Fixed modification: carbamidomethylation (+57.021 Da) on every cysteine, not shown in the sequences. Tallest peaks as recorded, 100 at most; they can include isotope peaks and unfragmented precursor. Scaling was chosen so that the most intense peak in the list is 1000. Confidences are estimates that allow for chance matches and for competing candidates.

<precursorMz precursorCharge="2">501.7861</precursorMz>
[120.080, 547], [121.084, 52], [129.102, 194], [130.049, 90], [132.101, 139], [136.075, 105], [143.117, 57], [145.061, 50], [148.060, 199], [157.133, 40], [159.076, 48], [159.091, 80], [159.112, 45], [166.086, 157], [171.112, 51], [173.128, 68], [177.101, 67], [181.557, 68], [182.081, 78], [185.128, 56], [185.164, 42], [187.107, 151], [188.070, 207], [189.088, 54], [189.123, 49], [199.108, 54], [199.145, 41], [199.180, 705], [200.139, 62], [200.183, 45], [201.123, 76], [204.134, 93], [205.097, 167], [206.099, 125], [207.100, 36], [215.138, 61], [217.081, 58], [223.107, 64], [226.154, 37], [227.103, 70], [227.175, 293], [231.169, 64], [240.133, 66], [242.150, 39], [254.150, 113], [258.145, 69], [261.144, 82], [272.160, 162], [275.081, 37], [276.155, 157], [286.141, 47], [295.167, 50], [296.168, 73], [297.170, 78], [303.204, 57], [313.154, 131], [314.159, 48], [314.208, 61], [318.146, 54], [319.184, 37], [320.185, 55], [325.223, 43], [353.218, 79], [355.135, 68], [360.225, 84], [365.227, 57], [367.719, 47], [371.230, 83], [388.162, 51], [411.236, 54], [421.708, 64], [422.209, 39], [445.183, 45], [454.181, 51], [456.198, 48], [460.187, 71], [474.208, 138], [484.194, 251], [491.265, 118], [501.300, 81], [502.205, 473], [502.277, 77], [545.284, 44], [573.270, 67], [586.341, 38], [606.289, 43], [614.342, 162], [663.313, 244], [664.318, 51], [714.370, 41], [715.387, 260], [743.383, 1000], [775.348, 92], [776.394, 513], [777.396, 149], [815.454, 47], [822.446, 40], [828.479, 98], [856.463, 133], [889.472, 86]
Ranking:
* IIIGDMGVGK: 99%
Molecular formula: C44H79N11O13S | Monoisotopic mass: 1001.5580 Da | Error: -0.3 ppm | Bonds covered: 9 of 9 | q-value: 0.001 | Organism: Homo sapiens | Measured neutral mass: 1001.558 Da | Order not fixed by the main ion series: none
Fragment assignments:
- 204.134: y2+
- 303.204: y3+
- 360.225: y4+
- 491.265: y5+
- 606.289: y6+
- 663.313: y7+
- 776.394: y8+
- 889.472: y9+
- 227.175: b2+
- 856.463: b9+
- 129.102: y1-H2O+
- 187.107: y2-NH3+
- 199.180: a2+
- 286.141: internal IGD
- 200.183: a2+ isotope
- 664.318: y7+ isotope
- 777.396: y8+ isotope

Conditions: The sample derives from Homo sapiens. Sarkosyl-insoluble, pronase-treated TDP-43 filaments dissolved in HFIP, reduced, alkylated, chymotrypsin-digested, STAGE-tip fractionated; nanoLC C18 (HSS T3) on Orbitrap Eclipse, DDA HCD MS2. The proteins were cleaved with chymotrypsin. The fragmentation method was HCD, and the measurements were made on Orbitrap Eclipse.